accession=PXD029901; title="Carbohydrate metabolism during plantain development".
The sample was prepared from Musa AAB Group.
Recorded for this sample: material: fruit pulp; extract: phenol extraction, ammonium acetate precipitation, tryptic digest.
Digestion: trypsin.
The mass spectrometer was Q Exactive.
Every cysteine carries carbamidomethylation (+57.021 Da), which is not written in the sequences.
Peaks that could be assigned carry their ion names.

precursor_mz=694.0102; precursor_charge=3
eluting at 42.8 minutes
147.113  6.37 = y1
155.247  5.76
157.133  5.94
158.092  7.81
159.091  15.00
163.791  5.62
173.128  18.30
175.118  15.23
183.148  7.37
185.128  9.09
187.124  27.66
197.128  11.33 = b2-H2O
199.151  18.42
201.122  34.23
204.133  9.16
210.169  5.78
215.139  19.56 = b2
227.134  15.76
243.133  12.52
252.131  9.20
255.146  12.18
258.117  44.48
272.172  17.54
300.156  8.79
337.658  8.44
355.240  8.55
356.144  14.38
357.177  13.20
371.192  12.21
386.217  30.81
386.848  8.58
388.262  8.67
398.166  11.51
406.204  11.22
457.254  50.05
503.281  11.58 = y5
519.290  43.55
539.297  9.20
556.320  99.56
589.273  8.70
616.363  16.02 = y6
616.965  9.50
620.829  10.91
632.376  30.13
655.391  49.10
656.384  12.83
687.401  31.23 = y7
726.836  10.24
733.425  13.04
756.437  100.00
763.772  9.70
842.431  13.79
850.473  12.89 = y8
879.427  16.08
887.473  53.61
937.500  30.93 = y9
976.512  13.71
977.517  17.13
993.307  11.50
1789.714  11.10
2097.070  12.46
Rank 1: LTPEEMAELESYALADAVK
Confidence in the match: 0.90
Not ruled out: -
Chemical formula: C91H146N20O33S; Bond coverage: 7 of 18; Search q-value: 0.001; From protein: (wild Malaysian banana) hypothetical protein (GSMUA_270900.1, A0A8D6ZZD2); Protein positions: 300-318; Residues whose order the peaks leave open: L1-T2, P3-E10, A15-V18